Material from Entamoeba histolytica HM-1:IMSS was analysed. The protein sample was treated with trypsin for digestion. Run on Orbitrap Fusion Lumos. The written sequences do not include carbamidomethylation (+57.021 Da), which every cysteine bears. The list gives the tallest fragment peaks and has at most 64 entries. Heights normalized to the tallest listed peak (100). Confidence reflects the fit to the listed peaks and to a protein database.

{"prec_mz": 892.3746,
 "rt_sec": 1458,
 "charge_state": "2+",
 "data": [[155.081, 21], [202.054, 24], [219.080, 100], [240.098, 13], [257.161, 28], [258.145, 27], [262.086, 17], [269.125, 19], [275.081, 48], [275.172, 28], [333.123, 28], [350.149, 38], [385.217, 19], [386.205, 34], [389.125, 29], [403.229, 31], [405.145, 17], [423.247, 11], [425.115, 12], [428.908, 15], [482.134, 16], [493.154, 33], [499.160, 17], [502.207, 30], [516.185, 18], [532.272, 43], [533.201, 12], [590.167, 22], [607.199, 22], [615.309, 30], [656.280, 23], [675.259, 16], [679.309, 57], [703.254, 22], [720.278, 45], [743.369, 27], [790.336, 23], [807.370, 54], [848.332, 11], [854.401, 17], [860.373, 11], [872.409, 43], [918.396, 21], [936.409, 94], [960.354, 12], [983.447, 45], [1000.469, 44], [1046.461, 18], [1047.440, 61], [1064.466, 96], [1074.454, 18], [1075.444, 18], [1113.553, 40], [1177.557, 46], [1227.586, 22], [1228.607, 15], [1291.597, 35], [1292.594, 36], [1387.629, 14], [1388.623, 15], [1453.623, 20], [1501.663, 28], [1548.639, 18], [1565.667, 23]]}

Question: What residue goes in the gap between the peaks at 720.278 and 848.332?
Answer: The two peaks differ by 128.054; this matches glutamine (Q), residue mass 128.059.

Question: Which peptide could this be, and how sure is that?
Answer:
#1 AM(+15.99)NCNLQEQM(+15.99)EQQK | 99%

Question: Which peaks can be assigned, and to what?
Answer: 155.081: b2-CH4SO, 219.080: b2, 257.161: y2-H2O, 258.145: y2-NH3, 262.086: int. M(+15.99)N, 269.125: b3-CH4SO, 275.081: int. NC, 275.172: y2, 333.123: b3, 385.217: y3-H2O, 386.205: y3-NH3, 389.125: int. NCN, 403.229: y3, 405.145: int. EQM(+15.99), 493.154: b4, 502.207: int. NCNL, 532.272: y4, 533.201: int. QEQM(+15.99), 590.167: b5-NH3, 607.199: b5, 615.309: y5-CH4SO, 656.280: b6-CH4SO, 679.309: y5, 703.254: b6-NH3, 720.278: b6, 743.369: y6-CH4SO, 790.336: y6-NH3, 807.370: y6, 848.332: b7, 860.373: precursor-CH4SO++, 872.409: y7-CH4SO, 918.396: y7-H2O, 936.409: y7, 960.354: b8-NH3, 1000.469: y8-CH4SO, 1046.461: y8-H2O, 1047.440: y8-NH3, 1064.466: y8, 1113.553: y9-CH4SO, 1177.557: y9, 1291.597: y10, 1292.594: y10 isotope, 1387.629: y11-CH4SO, 1388.623: y11-CH4SO isotope, 1501.663: y12-CH4SO, 1548.639: y12-NH3, 1565.667: y12

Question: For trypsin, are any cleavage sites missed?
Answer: Missed sites: 0.

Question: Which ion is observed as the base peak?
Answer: The peak at m/z 219.080 is assigned to b2, which represents the first 2 residues (AM), charge 1+.

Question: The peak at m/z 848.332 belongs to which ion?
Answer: Peak at m/z 848.332, assigned b7: the first 7 residues (AMNCNLQ), charge 1+.